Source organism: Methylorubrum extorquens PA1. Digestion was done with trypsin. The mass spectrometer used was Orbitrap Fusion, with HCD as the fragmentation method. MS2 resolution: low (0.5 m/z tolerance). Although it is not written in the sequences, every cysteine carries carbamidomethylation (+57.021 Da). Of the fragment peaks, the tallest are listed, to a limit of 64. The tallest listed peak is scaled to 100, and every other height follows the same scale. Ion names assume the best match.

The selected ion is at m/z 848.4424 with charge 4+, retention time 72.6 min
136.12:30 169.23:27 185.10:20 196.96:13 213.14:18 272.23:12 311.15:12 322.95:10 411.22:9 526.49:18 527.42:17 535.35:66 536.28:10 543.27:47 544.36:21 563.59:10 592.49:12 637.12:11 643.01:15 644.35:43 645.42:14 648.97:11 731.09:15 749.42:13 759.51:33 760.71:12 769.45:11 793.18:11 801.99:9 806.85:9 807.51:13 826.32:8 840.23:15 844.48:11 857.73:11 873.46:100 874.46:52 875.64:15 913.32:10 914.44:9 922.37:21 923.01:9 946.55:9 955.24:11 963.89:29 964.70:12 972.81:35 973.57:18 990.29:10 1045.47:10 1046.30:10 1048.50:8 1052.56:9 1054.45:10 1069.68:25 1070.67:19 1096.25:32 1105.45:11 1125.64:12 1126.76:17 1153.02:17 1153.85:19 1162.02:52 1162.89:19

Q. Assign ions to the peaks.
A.
- 136.12: immonium Y
- 213.14: b2
- 322.95: y6++
- 535.35: y10++
- 543.27: y5
- 544.36: y5 M+1
- 563.59: b10++
- 592.49: y11++
- 644.35: y6
- 645.42: y6 M+1
- 648.97: b18+++
- 759.51: y7
- 769.45: b7
- 857.73: b16++
- 873.46: y8
- 874.46: y8 M+1
- 922.37: b17++
- 972.81: b18++
- 1052.56: y10-NH3
- 1054.45: b19++ or y29-H2O+++
- 1069.68: y10
- 1070.67: y10 M+1
- 1125.64: b10
- 1162.02: b21++

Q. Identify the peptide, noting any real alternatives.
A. VILESVKDKLPGSVFTETYTNPVNDTPEAAR, probability 99%

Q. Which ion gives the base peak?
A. The ion y8 accounts for m/z 873.46: the last 8 residues (NDTPEAAR), charge 1+.

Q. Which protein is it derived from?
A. ABC transporter substrate-binding protein (KEC54_01460, A0AAX3WHR3), residues 404 to 434; the same sequence is also encoded elsewhere (other genes: 2).

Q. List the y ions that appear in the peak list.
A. y5, y6, y7, y8, y10 and y11.

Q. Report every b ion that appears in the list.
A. b2, b7, b10, b16, b17, b18 and b21.